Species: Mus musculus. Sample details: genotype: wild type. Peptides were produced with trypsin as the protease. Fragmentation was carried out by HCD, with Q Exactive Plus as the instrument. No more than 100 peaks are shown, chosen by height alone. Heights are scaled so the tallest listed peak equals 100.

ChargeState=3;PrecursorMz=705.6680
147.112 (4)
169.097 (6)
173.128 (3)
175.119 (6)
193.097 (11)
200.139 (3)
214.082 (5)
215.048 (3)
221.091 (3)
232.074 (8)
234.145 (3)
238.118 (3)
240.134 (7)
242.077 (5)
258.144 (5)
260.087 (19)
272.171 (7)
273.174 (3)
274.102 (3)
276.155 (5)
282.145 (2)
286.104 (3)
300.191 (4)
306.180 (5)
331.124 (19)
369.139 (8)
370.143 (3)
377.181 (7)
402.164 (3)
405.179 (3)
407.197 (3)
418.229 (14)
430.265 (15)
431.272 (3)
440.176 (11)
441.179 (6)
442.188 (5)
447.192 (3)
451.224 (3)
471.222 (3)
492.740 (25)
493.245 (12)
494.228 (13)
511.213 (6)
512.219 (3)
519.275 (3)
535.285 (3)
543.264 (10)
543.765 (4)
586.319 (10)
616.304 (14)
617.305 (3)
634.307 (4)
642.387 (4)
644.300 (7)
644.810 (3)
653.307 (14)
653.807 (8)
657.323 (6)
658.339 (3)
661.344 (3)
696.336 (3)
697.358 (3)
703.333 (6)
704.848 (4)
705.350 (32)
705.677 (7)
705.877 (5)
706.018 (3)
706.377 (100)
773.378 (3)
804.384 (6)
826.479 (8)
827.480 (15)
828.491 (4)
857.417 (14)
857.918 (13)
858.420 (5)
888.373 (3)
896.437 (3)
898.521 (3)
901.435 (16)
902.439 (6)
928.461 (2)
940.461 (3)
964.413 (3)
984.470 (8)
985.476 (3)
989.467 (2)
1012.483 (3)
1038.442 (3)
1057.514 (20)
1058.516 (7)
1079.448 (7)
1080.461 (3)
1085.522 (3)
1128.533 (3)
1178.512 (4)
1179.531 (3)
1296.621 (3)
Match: [+57.0215]-SDAAPAASDSKPSSAEPAPSSK
Probability: 40%
Lower-ranked matches: something else - 60%
Ions assigned:
| m/z | ion |
|---|---|
| 147.11 | y1 |
| 234.15 | y2 |
| 240.13 | int. AAP |
| 242.08 | b2-H2O |
| 260.09 | b2 |
| 274.10 | int. ASD |
| 331.12 | b3 |
| 402.16 | b4 |
| 418.23 | y4 |
| 586.32 | y6 |
| 773.38 | y16^2 |
| 857.42 | y18^2 |
| 857.92 | y18^2 M+1 |
| 858.42 | y18^2 M+2 |
| 928.46 | y20^2 |
| 1057.51 | y11 |
| 1058.52 | y11 M+1 |